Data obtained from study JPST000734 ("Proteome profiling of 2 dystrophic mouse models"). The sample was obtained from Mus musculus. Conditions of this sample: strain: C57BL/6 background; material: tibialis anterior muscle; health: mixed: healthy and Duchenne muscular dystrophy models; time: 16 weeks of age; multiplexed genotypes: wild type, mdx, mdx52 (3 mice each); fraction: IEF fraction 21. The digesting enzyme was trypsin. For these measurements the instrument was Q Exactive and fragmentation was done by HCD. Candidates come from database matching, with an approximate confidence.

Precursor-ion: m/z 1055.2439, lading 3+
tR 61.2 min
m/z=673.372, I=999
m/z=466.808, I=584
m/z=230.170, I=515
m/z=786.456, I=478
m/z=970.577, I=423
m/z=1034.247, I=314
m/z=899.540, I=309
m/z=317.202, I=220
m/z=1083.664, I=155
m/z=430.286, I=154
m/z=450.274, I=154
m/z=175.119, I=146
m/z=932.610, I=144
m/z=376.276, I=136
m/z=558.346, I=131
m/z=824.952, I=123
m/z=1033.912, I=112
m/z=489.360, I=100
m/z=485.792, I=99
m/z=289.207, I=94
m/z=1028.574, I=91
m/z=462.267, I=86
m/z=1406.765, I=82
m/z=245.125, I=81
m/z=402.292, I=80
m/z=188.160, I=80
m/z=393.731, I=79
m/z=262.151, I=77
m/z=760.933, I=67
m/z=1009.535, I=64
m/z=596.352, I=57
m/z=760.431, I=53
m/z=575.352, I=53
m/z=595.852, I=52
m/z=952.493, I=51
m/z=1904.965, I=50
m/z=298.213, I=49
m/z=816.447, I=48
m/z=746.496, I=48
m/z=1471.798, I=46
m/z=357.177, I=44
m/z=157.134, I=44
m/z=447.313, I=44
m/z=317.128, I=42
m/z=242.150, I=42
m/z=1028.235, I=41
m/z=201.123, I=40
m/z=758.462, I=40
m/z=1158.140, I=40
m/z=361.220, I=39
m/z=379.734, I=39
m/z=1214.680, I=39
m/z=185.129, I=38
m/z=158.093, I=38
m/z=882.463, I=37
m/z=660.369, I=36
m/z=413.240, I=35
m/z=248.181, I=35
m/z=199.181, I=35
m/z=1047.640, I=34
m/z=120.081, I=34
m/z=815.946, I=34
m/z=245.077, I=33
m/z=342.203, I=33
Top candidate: [+229.1629]-SLQDIIAILGM[+15.9949]DELSEE[+14.0157]DK[+229.1629]LTVSR (prob. 0.65); else [+229.1629]-SLQDIIAILGM[+15.9949]DELSE[+14.0157]EDK[+229.1629]LTVSR (prob. 0.20)
Species: Mus musculus
Fragment matches for the first candidate: 175.119 = y1+, 262.151 = y2+, 361.220 = y3+, 462.267 = y4+, 575.352 = y5+, 932.610 = y6+, 466.808 = y6++, 1047.640 = y7+, 595.852 = y8++, 660.369 = y9++, 1406.765 = y10+, 760.431 = y11++, 824.952 = y12++, 882.463 = y13++, 317.202 = b1+, 430.286 = b2+, 558.346 = b3+, 673.372 = b4+, 786.456 = b5+, 899.540 = b6+, 970.577 = b7+, 1083.664 = b8+, 158.093 = y1-NH3+, 245.125 = y2-NH3+, 815.946 = y12-H2O++, 289.207 = a1+, 402.292 = a2+, 758.462 = a5+, 1033.912 = precursor-CH4SO+++, 157.134 = int(IA-CO), 185.129 = int(IA), 201.123 = int(LS), 242.150 = int(LQ), 245.077 = int(DE), 298.213 = int(IIA), 342.203 = int(DII), 357.177 = int(LQD), 413.240 = int(DIIA), 230.170 = intact tag, 596.352 = y8++ isotope, 760.933 = y11++ isotope, 816.447 = y12-H2O++ isotope, 1034.247 = precursor-CH4SO+++ isotope